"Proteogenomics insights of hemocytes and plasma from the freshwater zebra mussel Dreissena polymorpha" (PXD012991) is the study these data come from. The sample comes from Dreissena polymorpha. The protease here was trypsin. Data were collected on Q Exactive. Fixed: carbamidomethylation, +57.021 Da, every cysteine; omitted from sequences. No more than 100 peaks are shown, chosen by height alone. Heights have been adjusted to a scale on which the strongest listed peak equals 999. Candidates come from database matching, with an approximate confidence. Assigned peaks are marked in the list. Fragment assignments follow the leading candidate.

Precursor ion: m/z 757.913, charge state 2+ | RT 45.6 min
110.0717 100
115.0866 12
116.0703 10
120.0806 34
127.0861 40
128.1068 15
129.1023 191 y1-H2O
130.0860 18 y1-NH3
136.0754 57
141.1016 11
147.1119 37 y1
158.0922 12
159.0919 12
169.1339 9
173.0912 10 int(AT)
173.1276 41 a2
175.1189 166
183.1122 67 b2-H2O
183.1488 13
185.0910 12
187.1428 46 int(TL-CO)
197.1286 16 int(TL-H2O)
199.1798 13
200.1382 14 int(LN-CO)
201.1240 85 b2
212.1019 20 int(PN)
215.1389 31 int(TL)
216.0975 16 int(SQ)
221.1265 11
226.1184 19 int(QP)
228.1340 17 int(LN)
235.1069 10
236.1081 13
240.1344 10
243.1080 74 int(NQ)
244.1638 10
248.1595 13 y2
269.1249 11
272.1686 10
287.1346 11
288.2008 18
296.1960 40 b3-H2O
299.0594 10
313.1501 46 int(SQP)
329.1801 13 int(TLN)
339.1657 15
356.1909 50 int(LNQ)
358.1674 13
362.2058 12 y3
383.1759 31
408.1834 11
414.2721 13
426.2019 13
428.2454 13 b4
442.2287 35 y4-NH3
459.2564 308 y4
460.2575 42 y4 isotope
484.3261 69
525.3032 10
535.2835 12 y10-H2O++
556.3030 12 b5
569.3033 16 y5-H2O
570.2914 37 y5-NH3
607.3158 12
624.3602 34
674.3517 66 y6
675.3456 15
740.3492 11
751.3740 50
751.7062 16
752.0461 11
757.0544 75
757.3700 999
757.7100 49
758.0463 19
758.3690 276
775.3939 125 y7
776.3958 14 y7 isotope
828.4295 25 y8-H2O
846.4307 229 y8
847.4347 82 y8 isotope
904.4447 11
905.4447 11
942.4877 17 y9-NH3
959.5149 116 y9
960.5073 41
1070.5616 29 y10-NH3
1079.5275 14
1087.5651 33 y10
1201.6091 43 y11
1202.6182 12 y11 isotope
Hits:
1. VTLNQLATSQPNTK: confident, 99%
Formula: C64H111N19O23
Calculated mass: 1513.8100 Da
Intensity explained: 47%
From protein: ADP-ribosylation factor-binding protein GGA1 (DPMN_181574, A0A9D4DDT2)
Location: 511-524
Organism: Dreissena polymorpha
Observed mass: 1513.811 Da
Order taken from the database: V1-T2, S9-Q10